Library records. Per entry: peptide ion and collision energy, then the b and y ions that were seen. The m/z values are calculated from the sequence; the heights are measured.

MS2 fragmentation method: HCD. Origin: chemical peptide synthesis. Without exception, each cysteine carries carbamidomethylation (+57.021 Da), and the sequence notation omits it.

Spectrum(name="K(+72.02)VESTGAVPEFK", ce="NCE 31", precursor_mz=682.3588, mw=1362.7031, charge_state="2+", data={147.113: (156, "y1"), 294.181: (291, "y2"), 300.192: (365, "b2"), 374.205: (10, "y7++"), 423.224: (76, "y3"), 429.234: (236, "b3"), 516.266: (29, "b4"), 520.277: (999, "y4"), 582.301: (34, "y11++"), 609.306: (17, "b11++"), 619.345: (114, "y5"), 674.336: (172, "b6"), 690.382: (49, "y6"), 747.404: (231, "y7"), 844.441: (6, "b8"), 848.451: (135, "y8"), 935.483: (157, "y9"), 941.494: (16, "b9"), 1064.526: (303, "y10"), 1163.594: (106, "y11")})

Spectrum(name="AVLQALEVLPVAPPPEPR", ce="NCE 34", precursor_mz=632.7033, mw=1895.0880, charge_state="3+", data={171.113: (153, "b2"), 175.119: (685, "y1"), 272.172: (251, "y2"), 298.164: (168, "y5++"), 346.690: (351, "y6++"), 412.255: (56, "b4"), 483.293: (49, "b5"), 498.267: (130, "y4"), 595.320: (362, "y5"), 596.377: (92, "b6"), 692.373: (999, "y6"), 725.419: (143, "b7"), 763.410: (354, "y7"), 824.488: (103, "b8"), 862.478: (131, "y8"), 937.572: (81, "b9"), 959.531: (357, "y9")})

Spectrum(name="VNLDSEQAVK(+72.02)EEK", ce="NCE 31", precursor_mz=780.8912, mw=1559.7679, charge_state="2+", data={147.113: (594, "y1"), 214.119: (999, "b2"), 276.155: (457, "y2"), 327.203: (59, "b3"), 388.213: (12, "y6++"), 405.198: (242, "y3"), 442.230: (153, "b4"), 560.280: (41, "y9++"), 605.314: (439, "y4"), 617.794: (15, "y10++"), 643.317: (37, "b11++"), 674.336: (160, "y11++"), 704.383: (264, "y5"), 775.420: (169, "y6"), 903.478: (106, "y7"), 1032.521: (81, "y8"), 1119.553: (73, "y9")})

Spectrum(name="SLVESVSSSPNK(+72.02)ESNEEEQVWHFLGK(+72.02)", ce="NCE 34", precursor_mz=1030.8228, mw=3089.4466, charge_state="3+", data={110.071: (204, "y1++"), 201.123: (771, "b2"), 219.134: (411, "y1"), 276.155: (999, "y2"), 300.192: (287, "b3"), 389.239: (82, "y3"), 429.234: (156, "b4"), 516.266: (100, "b5"), 536.308: (106, "y4"), 615.335: (55, "b6"), 673.367: (350, "y5"), 859.446: (285, "y6"), 958.515: (117, "y7"), 1086.573: (82, "y8"), 1215.616: (110, "y9"), 1344.658: (103, "y10"), 1473.701: (49, "y11"), 1674.776: (82, "y13")})

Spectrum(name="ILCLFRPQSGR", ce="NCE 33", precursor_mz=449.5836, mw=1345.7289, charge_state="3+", data={175.119: (146, "y1"), 227.175: (54, "b2"), 232.140: (12, "y2"), 272.646: (18, "y5++"), 319.172: (16, "y3"), 350.696: (34, "y6++"), 387.206: (29, "b3"), 424.230: (146, "y7++"), 447.231: (8, "y4"), 480.772: (289, "y8++"), 544.284: (258, "y5"), 560.788: (999, "y9++"), 617.330: (496, "y10++"), 900.512: (10, "b7")})

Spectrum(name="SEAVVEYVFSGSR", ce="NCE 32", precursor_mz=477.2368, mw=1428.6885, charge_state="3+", data={136.073: (999, "imm(Y)"), 175.119: (65, "y1"), 217.082: (121, "b2"), 262.151: (10, "y2"), 288.119: (139, "b3"), 319.172: (150, "y3"), 387.187: (67, "b4"), 406.204: (283, "y4"), 408.206: (2, "y7++"), 486.256: (41, "b5"), 553.273: (619, "y5"), 607.314: (8, "y11++"), 615.298: (89, "b6"), 652.341: (84, "y6"), 778.362: (58, "b7"), 815.405: (70, "y7"), 877.430: (21, "b8"), 944.447: (21, "y8"), 1255.584: (2, "b12")})

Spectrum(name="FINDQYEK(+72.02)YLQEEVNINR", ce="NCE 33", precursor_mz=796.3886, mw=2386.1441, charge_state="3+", data={175.119: (316, "y1"), 261.160: (214, "b2"), 289.162: (245, "y2"), 375.203: (83, "b3"), 402.246: (142, "y3"), 490.230: (89, "b4"), 516.289: (509, "y4"), 615.357: (579, "y5"), 618.288: (130, "b5"), 744.400: (572, "y6"), 781.352: (130, "b6"), 822.383: (56, "b12++"), 873.442: (999, "y7"), 910.394: (152, "b7"), 949.468: (64, "y14++"), 1001.501: (968, "y8"), 1110.510: (257, "b8"), 1114.585: (375, "y9"), 1273.573: (90, "b9"), 1277.648: (184, "y10"), 1386.658: (39, "b10")})

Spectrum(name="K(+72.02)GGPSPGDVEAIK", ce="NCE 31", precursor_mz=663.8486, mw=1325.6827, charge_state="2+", data={147.113: (999, "y1"), 258.145: (622, "b2"), 260.197: (193, "y2"), 315.166: (654, "b3"), 327.166: (243, "b7++"), 331.234: (138, "y3"), 412.219: (49, "b4"), 414.727: (31, "y8++"), 460.277: (205, "y4"), 499.251: (235, "b5"), 506.769: (41, "y10++"), 535.280: (18, "y11++"), 559.345: (110, "y5"), 596.304: (364, "b6"), 653.325: (59, "b7"), 674.372: (27, "y6"), 731.393: (18, "y7"), 768.352: (28, "b8"), 828.446: (375, "y8"), 867.421: (58, "b9"), 915.478: (129, "y9"), 996.463: (18, "b10"), 1012.531: (23, "y10"), 1069.552: (86, "y11"), 1126.574: (77, "y12")})

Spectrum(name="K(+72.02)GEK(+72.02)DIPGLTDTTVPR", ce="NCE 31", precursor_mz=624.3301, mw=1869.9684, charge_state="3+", data={175.119: (251, "y1"), 186.124: (82, "y3++"), 258.145: (212, "b2"), 272.172: (506, "y2"), 287.171: (26, "y5++"), 294.155: (67, "b4++"), 351.669: (174, "b5++"), 371.240: (270, "y3"), 387.187: (423, "b3"), 408.211: (65, "b6++"), 456.737: (18, "b7++"), 472.288: (239, "y4"), 485.248: (94, "b8++"), 528.788: (610, "y10++"), 573.336: (428, "y5"), 585.330: (137, "y11++"), 587.304: (362, "b4"), 688.362: (757, "y6"), 702.330: (731, "b5"), 789.410: (999, "y7"), 815.415: (443, "b6"), 912.467: (54, "b7"), 959.516: (175, "y9"), 969.489: (190, "b8"), 1056.568: (185, "y10"), 1082.573: (53, "b9")})

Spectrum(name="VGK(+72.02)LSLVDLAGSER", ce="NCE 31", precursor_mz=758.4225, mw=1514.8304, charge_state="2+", data={175.119: (509, "y1"), 304.162: (35, "y2"), 357.213: (999, "b3"), 391.194: (37, "y3"), 448.215: (96, "y4"), 470.297: (67, "b4"), 499.300: (35, "b9++"), 519.252: (105, "y5"), 523.777: (23, "y10++"), 557.329: (23, "b5"), 580.320: (275, "y11++"), 632.336: (110, "y6"), 670.413: (19, "b6"), 680.378: (27, "y12++"), 708.888: (24, "y13++"), 747.363: (228, "y7"), 769.482: (2, "b7"), 846.432: (199, "y8"), 959.516: (127, "y9"), 997.593: (12, "b9"), 1046.548: (508, "y10"), 1125.651: (7, "b11"), 1159.632: (782, "y11"), 1359.748: (8, "y12"), 1416.769: (3, "y13")})

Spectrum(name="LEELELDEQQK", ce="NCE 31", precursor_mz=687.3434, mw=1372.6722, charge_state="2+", data={147.113: (112, "y1"), 243.134: (999, "b2"), 275.171: (102, "y2"), 324.153: (12, "y5++"), 372.177: (605, "b3"), 380.695: (12, "y6++"), 403.230: (84, "y3"), 485.261: (73, "b4"), 501.759: (2, "y8++"), 532.273: (205, "y4"), 614.303: (66, "b5"), 647.299: (350, "y5"), 727.387: (19, "b6"), 760.384: (363, "y6"), 842.414: (10, "b7"), 889.426: (368, "y7"), 971.457: (13, "b8"), 1002.510: (268, "y8"), 1131.553: (315, "y9"), 1227.574: (2, "b10"), 1260.595: (50, "y10")})